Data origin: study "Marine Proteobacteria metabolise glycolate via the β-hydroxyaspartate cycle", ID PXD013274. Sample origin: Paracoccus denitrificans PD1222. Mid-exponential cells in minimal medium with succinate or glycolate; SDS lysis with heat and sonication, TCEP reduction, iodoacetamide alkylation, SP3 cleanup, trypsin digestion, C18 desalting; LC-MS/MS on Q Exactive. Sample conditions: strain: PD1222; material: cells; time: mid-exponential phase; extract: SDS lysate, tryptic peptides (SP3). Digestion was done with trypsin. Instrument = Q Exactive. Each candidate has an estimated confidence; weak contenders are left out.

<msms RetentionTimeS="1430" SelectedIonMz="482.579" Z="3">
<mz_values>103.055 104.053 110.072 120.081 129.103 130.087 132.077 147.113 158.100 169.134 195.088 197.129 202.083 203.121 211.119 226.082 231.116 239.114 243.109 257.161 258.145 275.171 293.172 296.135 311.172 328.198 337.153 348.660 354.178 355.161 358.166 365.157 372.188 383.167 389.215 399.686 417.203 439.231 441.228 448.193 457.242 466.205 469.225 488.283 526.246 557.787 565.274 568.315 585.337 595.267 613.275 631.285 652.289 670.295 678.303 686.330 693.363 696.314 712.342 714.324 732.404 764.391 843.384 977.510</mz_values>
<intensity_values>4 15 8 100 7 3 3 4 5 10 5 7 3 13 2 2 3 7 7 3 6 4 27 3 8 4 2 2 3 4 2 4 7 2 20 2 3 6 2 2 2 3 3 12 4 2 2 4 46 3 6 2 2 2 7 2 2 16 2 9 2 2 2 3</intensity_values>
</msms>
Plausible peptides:
1. MVTHGSTFPVNQK (0.99)
Elemental formula: C63H100N18O19S | Calculated mass: 1444.7133 Da | Bond coverage: 11 of 12 | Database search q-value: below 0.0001 | Neutral mass: 1444.715 Da
Annotated peaks: 120.081 immonium F, 585.337 y5, 293.172 y5++, 389.215 y3, 696.314 b7-H2O, 104.053 immonium M, 203.121 a2, 488.283 y4, 169.134 int PV-CO, 714.324 b7, 311.172 int PVN, 110.072 immonium H, 129.103 y1-H2O, 239.114 int TH, 243.109 int NQ, 372.188 y3-NH3, 197.129 int PV, 258.145 y2-NH3, 613.275 b6, 439.231 int PVNQ, 195.088 int HG, 147.113 y1, 275.171 y2, 568.315 y5-NH3, 526.246 b5, 595.267 b6-H2O, 469.225 b4, 257.161 y2-H2O, 296.135 int THG, 977.510 y9, 130.087 y1-NH3, 231.116 b2, 843.384 b8-H2O, 383.167 int THGS, 557.787 y10++, 686.330 a7, 211.119 int TH-CO, 441.228 a4, 732.404 y6, 348.660 b7-H2O++